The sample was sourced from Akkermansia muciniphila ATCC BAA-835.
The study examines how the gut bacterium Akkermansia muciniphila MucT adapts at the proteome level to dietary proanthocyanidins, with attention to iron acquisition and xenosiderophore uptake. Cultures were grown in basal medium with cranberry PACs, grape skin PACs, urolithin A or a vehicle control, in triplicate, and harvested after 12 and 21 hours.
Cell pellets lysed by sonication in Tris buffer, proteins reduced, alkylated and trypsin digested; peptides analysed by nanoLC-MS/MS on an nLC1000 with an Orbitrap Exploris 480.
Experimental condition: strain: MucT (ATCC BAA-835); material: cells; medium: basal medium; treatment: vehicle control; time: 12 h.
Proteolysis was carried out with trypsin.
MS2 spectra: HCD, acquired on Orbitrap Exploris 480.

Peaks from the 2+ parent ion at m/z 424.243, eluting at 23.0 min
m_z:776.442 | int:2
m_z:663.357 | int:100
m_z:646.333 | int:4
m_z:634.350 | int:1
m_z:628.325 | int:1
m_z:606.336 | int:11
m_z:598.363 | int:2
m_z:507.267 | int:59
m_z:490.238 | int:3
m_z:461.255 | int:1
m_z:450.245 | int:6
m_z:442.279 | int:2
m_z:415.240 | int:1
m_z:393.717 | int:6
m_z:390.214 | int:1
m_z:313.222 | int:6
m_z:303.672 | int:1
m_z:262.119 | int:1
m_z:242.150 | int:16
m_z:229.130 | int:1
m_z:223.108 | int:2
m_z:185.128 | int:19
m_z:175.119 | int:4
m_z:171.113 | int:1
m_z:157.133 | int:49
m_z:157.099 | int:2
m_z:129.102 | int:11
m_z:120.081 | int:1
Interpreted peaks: 175.119 = y1+, 450.245 = y4+, 507.267 = y5+, 606.336 = y6+, 303.672 = y6++, 663.357 = y7+, 776.442 = y8+, 185.128 = b2+, 242.150 = b3+, 229.130 = y2-NH3+, 490.238 = y5-NH3+, 646.333 = y7-NH3+, 157.133 = a2+, 415.240 = precursor-H2O++, 129.102 = GV-CO internal, 157.099 = GV internal, 171.113 = LG internal, 262.119 = GGF internal, 120.081 = immonium F
Plausible peptides:
1. ALGVGGFAR, confident, 99%
PTMs: none; Protein's organism: Akkermansia muciniphila; Precursor neutral mass: 846.471 Da